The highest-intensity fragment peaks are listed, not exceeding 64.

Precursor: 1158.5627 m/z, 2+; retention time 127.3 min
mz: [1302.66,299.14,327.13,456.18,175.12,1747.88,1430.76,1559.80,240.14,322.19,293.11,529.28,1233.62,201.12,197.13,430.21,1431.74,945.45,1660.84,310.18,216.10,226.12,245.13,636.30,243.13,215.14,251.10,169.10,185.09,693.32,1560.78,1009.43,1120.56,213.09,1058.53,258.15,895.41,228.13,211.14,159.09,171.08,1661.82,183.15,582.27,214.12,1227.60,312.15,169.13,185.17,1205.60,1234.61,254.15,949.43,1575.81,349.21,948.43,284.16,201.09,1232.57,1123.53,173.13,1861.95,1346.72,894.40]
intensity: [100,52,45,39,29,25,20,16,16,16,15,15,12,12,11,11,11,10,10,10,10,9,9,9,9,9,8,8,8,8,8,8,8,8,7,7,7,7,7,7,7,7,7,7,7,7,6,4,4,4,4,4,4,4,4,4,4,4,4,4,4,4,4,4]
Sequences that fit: {"YYEISTEKPFLSYLMEFR": "secure"}
Calculated mass: 2315.1184 Da | Bonds covered: 13 of 17 | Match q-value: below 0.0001 | Protein: Coronin (CORO2B, A0ABI7Z424)
Identified fragments:
1302.66,y10
299.14,a2
327.13,b2
456.18,b3
175.12,y1
1747.88,y14
1430.76,y11
1559.80,y12
240.14,internal EK-H2O
322.19,y2
293.11,internal YE
201.12,internal IS
945.45,y7
1660.84,y13
245.13,internal PF
243.13,internal EI
215.14,internal EI-CO
251.10,internal SY
1058.53,y8
258.15,internal EK
582.27,y4
1205.60,y9
173.13,internal IS-CO

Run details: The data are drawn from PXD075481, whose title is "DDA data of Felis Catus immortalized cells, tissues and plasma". The sample under study is from Felis catus. Sample conditions: material: brain tissue; health: healthy. The protein sample was treated with trypsin for digestion. Note that the data were acquired on Q Exactive HF with HCD fragmentation.